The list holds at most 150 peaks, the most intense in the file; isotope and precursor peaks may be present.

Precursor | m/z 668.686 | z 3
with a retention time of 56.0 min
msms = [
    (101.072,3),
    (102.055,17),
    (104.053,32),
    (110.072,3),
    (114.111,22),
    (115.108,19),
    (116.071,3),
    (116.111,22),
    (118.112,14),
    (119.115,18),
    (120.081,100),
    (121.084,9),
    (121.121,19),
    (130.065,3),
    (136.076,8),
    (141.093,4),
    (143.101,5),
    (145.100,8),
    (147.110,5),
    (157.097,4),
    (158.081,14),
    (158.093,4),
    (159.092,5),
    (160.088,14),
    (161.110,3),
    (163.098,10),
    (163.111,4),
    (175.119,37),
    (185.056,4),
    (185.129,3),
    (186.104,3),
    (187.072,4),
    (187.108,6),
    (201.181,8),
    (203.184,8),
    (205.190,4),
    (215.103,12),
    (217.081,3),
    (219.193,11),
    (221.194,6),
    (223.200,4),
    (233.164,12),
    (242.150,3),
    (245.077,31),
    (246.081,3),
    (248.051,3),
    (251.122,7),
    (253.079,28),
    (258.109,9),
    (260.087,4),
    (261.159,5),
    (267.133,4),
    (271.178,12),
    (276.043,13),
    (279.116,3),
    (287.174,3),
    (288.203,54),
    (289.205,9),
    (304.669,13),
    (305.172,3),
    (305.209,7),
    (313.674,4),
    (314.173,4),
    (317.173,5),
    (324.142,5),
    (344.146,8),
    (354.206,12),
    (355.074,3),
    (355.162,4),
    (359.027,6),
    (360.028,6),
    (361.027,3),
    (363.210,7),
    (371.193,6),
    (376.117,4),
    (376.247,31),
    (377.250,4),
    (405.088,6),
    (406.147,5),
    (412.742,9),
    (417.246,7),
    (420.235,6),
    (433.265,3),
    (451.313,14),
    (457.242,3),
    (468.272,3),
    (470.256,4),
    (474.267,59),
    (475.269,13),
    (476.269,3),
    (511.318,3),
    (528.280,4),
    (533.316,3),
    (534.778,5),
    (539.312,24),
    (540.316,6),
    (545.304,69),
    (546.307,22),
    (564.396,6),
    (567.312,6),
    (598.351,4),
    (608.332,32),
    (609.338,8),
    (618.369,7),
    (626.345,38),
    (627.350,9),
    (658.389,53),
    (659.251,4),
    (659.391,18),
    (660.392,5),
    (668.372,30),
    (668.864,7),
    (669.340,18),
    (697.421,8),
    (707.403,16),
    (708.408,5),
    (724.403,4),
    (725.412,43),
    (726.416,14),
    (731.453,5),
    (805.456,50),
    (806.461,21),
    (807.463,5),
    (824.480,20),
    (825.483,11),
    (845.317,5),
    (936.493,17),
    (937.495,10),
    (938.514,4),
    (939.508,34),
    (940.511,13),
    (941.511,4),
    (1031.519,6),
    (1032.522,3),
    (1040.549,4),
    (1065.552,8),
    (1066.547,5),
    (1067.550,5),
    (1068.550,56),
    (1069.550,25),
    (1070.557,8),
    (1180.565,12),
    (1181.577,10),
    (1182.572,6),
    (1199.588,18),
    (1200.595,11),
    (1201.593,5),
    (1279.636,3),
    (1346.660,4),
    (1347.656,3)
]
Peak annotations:
102.055 → imm. E
104.053 → imm. M
114.111 → reporter
115.108 → reporter
116.111 → reporter
118.112 → reporter
119.115 → reporter
121.121 → reporter
136.076 → imm. Y
158.093 → y1-NH3
175.119 → y1
185.129 → int(LA)
187.072 → int(GE)
187.108 → int(SV)
215.103 → int(VD)
217.081 → int(DE-CO)
233.164 → int(FL-CO)
242.150 → int(LAG)
245.077 → int(DE)
246.081 → int(DE) iso1
251.122 → int(MF-CO)
258.109 → int(AGE)
261.159 → int(FL)
271.178 → y2-NH3
279.116 → int(MF)
288.203 → y2
289.205 → y2 iso1
314.173 → int(VVD)
344.146 → int(VDE)
371.193 → int(LAGE)
376.117 → int(DEM)
376.247 → b1
377.250 → b1 iso1
417.246 → y3
457.242 → y4-NH3
474.267 → y4
475.269 → y4 iso1
476.269 → y4 iso2
511.318 → a2
528.280 → y5-NH3
539.312 → b2
540.316 → b2 iso1
545.304 → y5
546.307 → y5 iso1
598.351 → a3
608.332 → b3-H2O
609.338 → b3-H2O iso1
626.345 → b3
627.350 → b3 iso1
658.389 → y6
659.391 → y6 iso1
660.392 → y6 iso2
697.421 → a4
707.403 → b4-H2O
708.408 → b4-H2O iso1
725.412 → b4
726.416 → b4 iso1
805.456 → y7
806.461 → y7 iso1
807.463 → y7 iso2
824.480 → b5
825.483 → b5 iso1
936.493 → y8
937.495 → y8 iso1
939.508 → b6
940.511 → b6 iso1
941.511 → b6 iso2
1040.549 → a7
1068.550 → b7
1069.550 → b7 iso1
1070.557 → b7 iso2
1180.565 → y10
1181.577 → y10 iso1
1182.572 → y10 iso2
1199.588 → b8
1200.595 → b8 iso1
1201.593 → b8 iso2
1279.636 → y11
1346.660 → b9
1347.656 → b9 iso1
Sequences that fit:
1. [iTRAQ8plex]-AYSVVDEMFLAGEIR (prob. 99%)
Formula: C83[13C]7H142N21[15N]O27S
Theoretical neutral mass: 2003.0341 Da
Explained intensity: 69%
Protein: AP complex subunit sigma (A0A142FGX4)
Protein positions: 110-124
Species: Penaeus vannamei
Precursor neutral mass: 2003.036 Da

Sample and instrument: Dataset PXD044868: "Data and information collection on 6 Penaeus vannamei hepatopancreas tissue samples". The sample was sourced from Penaeus vannamei. The protease used was trypsin. The instrument used was Q Exactive HF.